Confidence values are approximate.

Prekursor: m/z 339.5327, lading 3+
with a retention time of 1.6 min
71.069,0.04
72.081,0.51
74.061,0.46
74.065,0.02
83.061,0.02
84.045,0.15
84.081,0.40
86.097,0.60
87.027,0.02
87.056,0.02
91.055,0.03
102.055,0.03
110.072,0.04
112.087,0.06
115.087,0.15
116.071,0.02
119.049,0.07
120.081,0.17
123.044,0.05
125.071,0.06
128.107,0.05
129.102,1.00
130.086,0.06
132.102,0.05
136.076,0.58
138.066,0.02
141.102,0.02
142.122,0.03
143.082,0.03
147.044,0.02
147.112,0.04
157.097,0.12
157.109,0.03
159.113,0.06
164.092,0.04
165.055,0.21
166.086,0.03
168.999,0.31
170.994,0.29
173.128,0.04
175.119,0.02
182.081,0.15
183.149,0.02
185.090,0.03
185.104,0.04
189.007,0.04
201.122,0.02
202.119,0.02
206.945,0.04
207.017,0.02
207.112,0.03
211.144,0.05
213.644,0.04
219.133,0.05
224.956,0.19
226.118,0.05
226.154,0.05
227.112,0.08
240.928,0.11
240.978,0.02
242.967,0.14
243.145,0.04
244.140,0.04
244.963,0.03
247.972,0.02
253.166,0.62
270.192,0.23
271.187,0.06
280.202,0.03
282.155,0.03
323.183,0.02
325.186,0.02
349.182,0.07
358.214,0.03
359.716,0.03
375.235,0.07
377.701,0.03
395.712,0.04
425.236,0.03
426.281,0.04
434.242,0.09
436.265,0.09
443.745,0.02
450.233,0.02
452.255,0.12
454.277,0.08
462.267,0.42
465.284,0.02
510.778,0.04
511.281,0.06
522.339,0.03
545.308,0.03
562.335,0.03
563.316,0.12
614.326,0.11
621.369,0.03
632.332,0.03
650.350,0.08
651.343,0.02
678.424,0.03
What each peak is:
74.061  immonium T
86.097  immonium L/I
112.087  immonium R-NH3
132.102  y1
175.119  b3-H2O 2+
201.122  y2-H2O
219.133  y2
253.166  b2-NH3
270.192  b2
375.235  y3
426.281  a4
434.242  b8-H2O 2+
436.265  b4-H2O
452.255  y8 2+
454.277  b4
462.267  y4
545.308  y5-H2O
563.316  y5
632.332  y6-H2O
650.350  y6
Top candidate: LRPSTSRSL, 99%
Elemental formula: C42H77N15O14
Intensity explained: 32%
Cleavages seen: 8 of 8
Protein: Vimentin (VIM, P08670)
Protein's organism: Homo sapiens
Observed mass: 1015.576 Da
Residues the ladder does not order: none

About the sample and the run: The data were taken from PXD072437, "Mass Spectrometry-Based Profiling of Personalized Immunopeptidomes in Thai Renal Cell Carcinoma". The biological material was derived from Homo sapiens. Conditions of this sample: material: kidney tumour tissue; clinical group: renal cell carcinoma; extract: HLA class I immunopeptides (W6/32 immunoprecipitation); fraction: 11. These are peptides measured without any protease digest. MS instrument: Q Exactive HF.